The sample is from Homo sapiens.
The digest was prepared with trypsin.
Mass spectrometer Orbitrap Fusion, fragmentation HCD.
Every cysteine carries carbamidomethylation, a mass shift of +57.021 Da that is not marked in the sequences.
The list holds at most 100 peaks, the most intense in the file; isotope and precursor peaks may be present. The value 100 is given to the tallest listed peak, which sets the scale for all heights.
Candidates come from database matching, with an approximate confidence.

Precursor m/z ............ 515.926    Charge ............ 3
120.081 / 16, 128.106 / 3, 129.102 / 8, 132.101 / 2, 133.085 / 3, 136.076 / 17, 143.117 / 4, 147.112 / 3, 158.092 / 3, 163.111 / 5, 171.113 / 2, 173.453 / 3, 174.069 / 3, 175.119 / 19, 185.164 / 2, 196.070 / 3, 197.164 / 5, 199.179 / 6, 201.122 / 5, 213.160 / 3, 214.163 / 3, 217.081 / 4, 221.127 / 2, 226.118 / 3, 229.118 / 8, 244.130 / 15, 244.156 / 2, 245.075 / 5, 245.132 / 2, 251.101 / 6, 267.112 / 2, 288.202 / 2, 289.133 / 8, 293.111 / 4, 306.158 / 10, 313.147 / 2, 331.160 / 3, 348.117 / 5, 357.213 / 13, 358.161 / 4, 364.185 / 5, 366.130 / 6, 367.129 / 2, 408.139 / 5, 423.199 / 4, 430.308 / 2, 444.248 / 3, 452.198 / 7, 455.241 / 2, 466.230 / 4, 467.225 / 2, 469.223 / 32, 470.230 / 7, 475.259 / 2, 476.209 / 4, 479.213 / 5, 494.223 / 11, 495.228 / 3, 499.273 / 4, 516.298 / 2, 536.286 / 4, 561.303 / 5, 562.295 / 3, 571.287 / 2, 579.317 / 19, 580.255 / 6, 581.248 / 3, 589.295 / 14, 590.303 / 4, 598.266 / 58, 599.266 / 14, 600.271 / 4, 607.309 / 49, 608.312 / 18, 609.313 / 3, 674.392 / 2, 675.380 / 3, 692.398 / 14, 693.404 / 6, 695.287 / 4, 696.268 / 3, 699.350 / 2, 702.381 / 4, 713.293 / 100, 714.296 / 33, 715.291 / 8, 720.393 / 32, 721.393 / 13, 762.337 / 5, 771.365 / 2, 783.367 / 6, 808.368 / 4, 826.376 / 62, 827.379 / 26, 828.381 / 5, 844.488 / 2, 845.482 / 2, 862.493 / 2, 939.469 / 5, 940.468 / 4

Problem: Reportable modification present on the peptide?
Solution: None to report.

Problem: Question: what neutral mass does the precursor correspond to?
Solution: The expression (m/z − 1.00728) × 3 evaluates to 1544.756 Da.

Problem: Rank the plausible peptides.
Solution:
* KDSYLILDEYMR, very strong, 99%

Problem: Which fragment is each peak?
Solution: immonium Y (136.08), y1-NH3 (158.09), y1 (175.12), internal LD-CO (201.12), internal DE-CO (217.08), b2-H2O (226.12), internal LD (229.12), b2 (244.13), internal DE (245.08), b2+i (245.13), internal SY (251.10), y2-NH3 (289.13), internal EY (293.11), y2 (306.16), b3-H2O (313.15), b3 (331.16), internal DSY-H2O (348.12), internal LDE (358.16), internal SYL (364.19), internal DSY (366.13), internal DSY+i (367.13), internal DEY (408.14), y3-NH3 (452.20), a4 (466.23), y3 (469.22), y3+i (470.23), internal DSYL (479.21), b4 (494.22), b4+i (495.23), a5 (579.32), y4-H2O (580.26), b5-H2O (589.30), b5-H2O+i (590.30), y4 (598.27), y4+i (599.27), y4+2i (600.27), b5 (607.31), b5+i (608.31), b5+2i (609.31), a6 (692.40), a6+i (693.40), y5-H2O (695.29), y5-NH3 (696.27), b6-H2O (702.38), y5 (713.29), y5+i (714.30), b6 (720.39), b6+i (721.39), y6-H2O (808.37), y6 (826.38), y6+i (827.38), y6+2i (828.38), y7 (939.47), y7+i (940.47)